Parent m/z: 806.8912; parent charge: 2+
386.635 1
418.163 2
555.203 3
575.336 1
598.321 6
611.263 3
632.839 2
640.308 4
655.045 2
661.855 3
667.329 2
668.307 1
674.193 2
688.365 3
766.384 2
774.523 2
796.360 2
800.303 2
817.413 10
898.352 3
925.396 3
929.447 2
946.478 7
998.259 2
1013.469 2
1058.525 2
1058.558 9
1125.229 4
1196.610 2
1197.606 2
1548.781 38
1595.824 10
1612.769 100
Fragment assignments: y6+ = 688.365 | y7+ +E = 817.413 | y9+ +LQ = 1058.558 | y10++ +H = 598.321 | b3+ +(+42.01)-M(+15.99)DI = 418.163 | b5+ +HL = 668.307 | b6+ +Q = 796.360 | b7+ +E = 925.396 | a5+ = 640.308 | parent+ = 1612.769
Putative peptide: (+42.01)-M(+15.99)DIHLQENQTGIR - probable, 90%
Formula: C66H109N21O24S
Calculated monoisotopic mass: 1611.7675 Da
Explained intensity: 59%
Observed mass: 1611.768 Da
Order taken from the database: M1-I3, N8-R13

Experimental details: Protease used: trypsin.